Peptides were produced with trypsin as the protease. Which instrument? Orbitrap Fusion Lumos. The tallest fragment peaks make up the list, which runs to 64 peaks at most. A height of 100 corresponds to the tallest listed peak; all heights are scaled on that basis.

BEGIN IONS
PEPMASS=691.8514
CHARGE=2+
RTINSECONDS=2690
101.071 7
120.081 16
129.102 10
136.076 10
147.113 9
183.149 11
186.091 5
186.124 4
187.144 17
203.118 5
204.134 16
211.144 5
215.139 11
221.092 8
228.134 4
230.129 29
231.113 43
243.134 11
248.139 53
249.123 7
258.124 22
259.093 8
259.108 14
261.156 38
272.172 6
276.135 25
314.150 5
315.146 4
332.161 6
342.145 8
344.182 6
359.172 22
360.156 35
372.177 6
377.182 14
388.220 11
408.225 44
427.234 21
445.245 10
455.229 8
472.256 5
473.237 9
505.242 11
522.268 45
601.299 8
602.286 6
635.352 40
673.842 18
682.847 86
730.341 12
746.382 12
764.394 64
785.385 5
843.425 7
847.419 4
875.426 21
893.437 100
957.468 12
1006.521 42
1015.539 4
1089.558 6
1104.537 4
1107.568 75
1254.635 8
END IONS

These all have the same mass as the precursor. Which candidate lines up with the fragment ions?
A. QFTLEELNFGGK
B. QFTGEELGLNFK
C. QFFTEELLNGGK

Candidate A. In terms of matched b and y ions, the counts are 13 for A, 7 for B and 6 for C.

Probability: 0.99
Peaks accounted for:
m/z 893.437: y8
m/z 682.847: p-18^2+
m/z 1107.568: y10
m/z 764.394: y7
m/z 248.139: a2
m/z 522.268: y5
m/z 408.225: y4
m/z 231.113: FT-18 internal
m/z 1006.521: y9
m/z 635.352: y6
m/z 261.156: y3
m/z 360.156: b3-17
m/z 276.135: b2
m/z 359.172: b3-18
m/z 258.124: b2-18
m/z 875.426: y8-18
m/z 187.144: TL-28 internal
m/z 120.081: F immonium
m/z 204.134: y2
m/z 377.182: b3
m/z 259.108: b2-17
m/z 730.341: b6-18
m/z 957.468: b8-18
m/z 746.382: y7-18
m/z 243.134: LE internal
m/z 505.242: y5-17
m/z 215.139: TL internal
m/z 129.102: y1-18
m/z 473.237: b4-17
m/z 147.113: y1
m/z 601.299: b5-18
m/z 259.093: EE internal
m/z 1254.635: y11
m/z 843.425: b7-18
m/z 249.123: FT internal
m/z 101.071: a1
m/z 372.177: LEE internal
m/z 1089.558: y10-18
m/z 602.286: b5-17
m/z 344.182: TLE internal
m/z 472.256: b4-18
m/z 186.124: y2-18
m/z 1104.537: b9-18
m/z 228.134: LN internal